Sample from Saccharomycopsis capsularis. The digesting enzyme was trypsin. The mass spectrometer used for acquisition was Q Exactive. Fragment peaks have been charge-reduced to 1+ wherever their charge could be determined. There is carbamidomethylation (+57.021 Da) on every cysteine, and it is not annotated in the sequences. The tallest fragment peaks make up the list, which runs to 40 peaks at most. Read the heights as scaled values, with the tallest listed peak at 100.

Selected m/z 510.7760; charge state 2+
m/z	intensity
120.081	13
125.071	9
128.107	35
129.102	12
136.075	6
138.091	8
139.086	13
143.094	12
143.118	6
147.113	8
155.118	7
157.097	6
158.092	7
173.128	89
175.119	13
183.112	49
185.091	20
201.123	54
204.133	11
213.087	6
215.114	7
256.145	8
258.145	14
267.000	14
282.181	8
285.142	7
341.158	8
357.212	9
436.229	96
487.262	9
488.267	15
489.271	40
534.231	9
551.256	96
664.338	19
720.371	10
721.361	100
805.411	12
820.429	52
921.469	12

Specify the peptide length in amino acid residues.
10 residues long.

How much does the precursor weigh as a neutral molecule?
Result 1019.537 Da; calc: (m/z − 1.00728) × 2.

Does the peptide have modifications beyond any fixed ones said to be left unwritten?
Yes. To report: deamidation on N6.

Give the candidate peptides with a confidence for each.
VTVGIN[Deamidated]GFGR (99%)

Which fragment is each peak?
721.36: y7, 436.23: y4, 551.26: y5, 173.13: a2, 201.12: b2, 820.43: y8, 183.11: b2-H2O, 664.34: y6, 258.15: internal TVG, 175.12: y1, 120.08: imm(F), 921.47: y9, 129.10: internal VG-CO, 534.23: y5-NH3, 357.21: b4, 282.18: b3-H2O, 215.11: y2-NH3, 158.09: y1-NH3, 157.10: internal VG